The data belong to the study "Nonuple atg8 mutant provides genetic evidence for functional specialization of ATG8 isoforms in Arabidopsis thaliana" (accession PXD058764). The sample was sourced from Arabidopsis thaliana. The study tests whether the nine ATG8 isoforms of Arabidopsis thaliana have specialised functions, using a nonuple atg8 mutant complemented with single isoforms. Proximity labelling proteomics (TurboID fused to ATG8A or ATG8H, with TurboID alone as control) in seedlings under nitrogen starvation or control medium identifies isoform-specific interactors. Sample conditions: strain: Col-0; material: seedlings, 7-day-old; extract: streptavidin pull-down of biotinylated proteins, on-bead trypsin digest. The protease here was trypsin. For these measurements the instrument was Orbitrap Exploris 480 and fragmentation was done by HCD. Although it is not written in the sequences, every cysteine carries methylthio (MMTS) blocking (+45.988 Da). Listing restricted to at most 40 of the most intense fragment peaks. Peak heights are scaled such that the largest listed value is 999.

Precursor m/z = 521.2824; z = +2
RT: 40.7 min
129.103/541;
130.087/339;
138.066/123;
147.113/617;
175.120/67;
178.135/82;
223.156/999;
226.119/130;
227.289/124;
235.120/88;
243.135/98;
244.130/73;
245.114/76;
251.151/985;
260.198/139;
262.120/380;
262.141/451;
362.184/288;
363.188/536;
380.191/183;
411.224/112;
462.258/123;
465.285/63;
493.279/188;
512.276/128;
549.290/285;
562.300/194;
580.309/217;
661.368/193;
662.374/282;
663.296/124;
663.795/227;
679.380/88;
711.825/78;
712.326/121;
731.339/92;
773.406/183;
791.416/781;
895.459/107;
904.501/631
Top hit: HLEISVTDK, probability 0.99
Modifications: none
Formula: C45H76N12O16
Monoisotopic mass: 1040.5502 Da
Mass error: +0.0 ppm
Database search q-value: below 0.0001
Fragment annotation: 129.103 y1-H2O; 130.087 y1-NH3; 147.113 y1; 223.156 a2; 243.135 int LE; 244.130 y2-H2O; 245.114 y2-NH3; 251.151 b2; 262.141 y2; 362.184 b3-H2O; 363.188 y3; 380.191 b3; 462.258 y4; 465.285 a4; 493.279 b4; 512.276 p-H2O++; 549.290 y5; 562.300 b5-H2O; 580.309 b5; 661.368 b6-H2O; 662.374 y6; 679.380 b6; 773.406 y7-H2O; 791.416 y7; 895.459 b8; 904.501 y8